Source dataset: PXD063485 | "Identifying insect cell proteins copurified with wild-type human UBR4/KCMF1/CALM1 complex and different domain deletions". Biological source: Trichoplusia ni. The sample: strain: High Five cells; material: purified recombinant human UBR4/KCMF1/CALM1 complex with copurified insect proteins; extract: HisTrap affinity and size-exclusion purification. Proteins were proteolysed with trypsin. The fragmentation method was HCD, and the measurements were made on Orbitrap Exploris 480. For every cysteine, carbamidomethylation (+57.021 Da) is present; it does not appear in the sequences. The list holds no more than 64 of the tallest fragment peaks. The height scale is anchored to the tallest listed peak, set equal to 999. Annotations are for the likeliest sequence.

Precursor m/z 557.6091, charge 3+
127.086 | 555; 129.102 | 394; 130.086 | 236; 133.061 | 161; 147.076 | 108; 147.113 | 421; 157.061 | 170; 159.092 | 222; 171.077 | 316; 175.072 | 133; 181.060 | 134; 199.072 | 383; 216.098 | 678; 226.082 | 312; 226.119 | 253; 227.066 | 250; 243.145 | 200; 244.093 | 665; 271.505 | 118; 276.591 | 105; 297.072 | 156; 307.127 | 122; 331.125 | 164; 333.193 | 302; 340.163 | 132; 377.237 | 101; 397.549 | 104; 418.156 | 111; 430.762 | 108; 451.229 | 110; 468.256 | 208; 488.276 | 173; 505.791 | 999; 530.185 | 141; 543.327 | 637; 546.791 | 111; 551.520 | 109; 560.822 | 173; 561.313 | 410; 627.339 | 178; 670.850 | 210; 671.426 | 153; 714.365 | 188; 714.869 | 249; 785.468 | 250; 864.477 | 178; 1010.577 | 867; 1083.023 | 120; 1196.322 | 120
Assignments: 129.102 y_1-H2O, 130.086 y_1-NH3, 147.076 int(SS-CO), 147.113 y_1, 157.061 int(SS-H2O), 159.092 Imm-W, 175.072 int(SS), 216.098 a_2, 226.082 b_2-H2O, 226.119 int(QP), 227.066 b_2-NH3, 243.145 int(NK), 244.093 b_2, 331.125 b_3, 333.193 y_2, 340.163 int(PQN), 418.156 b_4, 468.256 int(PQNK), 505.791 y_8 2+, 543.327 y_4, 561.313 y_9-NH3 2+, 627.339 y_10 2+, 670.850 y_11 2+, 671.426 y_5, 714.365 y_12 2+, 714.869 y_12 2+ isotope, 785.468 y_6, 1010.577 y_8
Assignment: NESSDQPQNKPIWK, confident, 99%
Modifications: none; Theoretical neutral mass: 1669.8060 Da; Precursor mass error: -0.3 ppm; Intensity explained: 72%; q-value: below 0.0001; From protein: Uncharacterized protein LOC113508967 isoform X1 (LOC113508967, A0A7E5X5G0); Residues: 532-545; Order not shown by the fragments: N1-E2, D5-Q6, P7-Q8, P11-I12